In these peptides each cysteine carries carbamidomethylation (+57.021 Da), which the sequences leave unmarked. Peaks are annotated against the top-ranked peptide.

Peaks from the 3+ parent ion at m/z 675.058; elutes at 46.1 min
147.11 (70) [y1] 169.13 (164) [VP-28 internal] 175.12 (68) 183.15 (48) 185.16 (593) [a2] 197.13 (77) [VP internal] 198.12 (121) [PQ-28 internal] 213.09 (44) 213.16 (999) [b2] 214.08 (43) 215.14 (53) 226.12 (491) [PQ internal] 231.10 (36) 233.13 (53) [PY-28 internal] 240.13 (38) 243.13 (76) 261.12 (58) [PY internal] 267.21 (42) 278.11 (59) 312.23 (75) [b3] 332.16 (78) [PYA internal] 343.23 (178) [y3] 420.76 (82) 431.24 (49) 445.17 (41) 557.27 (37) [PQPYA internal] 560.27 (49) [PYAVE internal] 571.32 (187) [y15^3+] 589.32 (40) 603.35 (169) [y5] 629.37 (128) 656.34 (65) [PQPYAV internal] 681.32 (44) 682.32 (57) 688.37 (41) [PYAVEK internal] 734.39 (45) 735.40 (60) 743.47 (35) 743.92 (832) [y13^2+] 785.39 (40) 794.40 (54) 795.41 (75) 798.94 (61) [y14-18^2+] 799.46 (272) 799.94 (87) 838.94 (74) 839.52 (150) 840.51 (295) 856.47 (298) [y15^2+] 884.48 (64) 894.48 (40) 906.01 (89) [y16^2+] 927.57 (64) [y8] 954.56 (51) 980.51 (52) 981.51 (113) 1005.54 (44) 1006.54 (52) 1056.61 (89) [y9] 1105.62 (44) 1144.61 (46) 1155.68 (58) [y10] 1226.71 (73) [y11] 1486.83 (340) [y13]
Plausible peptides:
  VLVPQPYAVEKPVPYPVK, probability 99%
Modified residues: none
Molecular formula: C99H155N21O24
Calculated monoisotopic mass: 2022.1554 Da
Intensity explained: 67%
Cleavages seen: 10 of 17
Protein's organism: Psylliodes chrysocephalus
Observed mass: 2022.152 Da
Residues whose order the peaks leave open: V1-L2, P4-Q5, P6-Y7, K11-V13, P14-Y15, P16-V17

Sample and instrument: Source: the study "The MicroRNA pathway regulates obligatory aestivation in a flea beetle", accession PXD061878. Sample from Psylliodes chrysocephalus. Recorded for this sample: material: whole body, adult females (pool of 4). Proteolytic enzyme: trypsin. Instrument used: Q Exactive. Fragmentation used: HCD.